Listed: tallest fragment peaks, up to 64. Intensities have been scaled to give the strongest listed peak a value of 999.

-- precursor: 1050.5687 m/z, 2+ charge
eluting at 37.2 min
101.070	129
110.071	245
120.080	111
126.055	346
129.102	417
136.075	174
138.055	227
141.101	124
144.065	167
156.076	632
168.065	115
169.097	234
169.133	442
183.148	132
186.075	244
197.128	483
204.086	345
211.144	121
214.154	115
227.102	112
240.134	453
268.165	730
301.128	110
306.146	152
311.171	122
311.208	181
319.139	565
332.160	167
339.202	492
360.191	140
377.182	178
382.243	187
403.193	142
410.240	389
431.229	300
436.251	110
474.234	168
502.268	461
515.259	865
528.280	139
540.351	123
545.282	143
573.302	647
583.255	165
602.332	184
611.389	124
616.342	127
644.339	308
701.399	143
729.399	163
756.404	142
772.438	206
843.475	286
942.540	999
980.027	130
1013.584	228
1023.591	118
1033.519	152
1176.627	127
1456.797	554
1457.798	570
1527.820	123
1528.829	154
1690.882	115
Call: AAPVAYAPAYAAKVAAVPVYH (0.90)
Modifications: none
Chemical formula: C101H150N24O25
Theoretical neutral mass: 2099.1204 Da
Explained intensity: 56%
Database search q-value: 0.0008
Protein: Cuticle protein 7-like (LOC103519424, A0A1S3DIR9)
Species: Diaphorina citri
Measured neutral mass: 2099.123 Da
Explained peaks: 110.07 (H immonium); 136.08 (Y immonium); 156.08 (y1); 240.13 (b3); 268.17 (internal APV); 301.13 (y2-H2O); 306.15 (internal AYA); 311.21 (a4); 319.14 (y2); 332.16 (internal YAP); 339.20 (b4); 360.19 (internal PVY); 377.18 (internal AYAA); 382.24 (a5); 410.24 (b5); 431.23 (internal PVAY); 474.23 (internal PAYAA); 502.27 (internal PVAYA); 515.26 (y4); 573.30 (b6); 602.33 (internal PAYAAK); 616.34 (a7); 644.34 (b7); 756.40 (y7); 1456.80 (y14); 1457.80 (y14 isotope); 1527.82 (y15); 1528.83 (y15 isotope); 1690.88 (y16)

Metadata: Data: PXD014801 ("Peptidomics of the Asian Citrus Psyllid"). The biological material was derived from Diaphorina citri. Was there a digestion step? No, the peptides were measured without protease treatment. Instrument used: Orbitrap Fusion Lumos.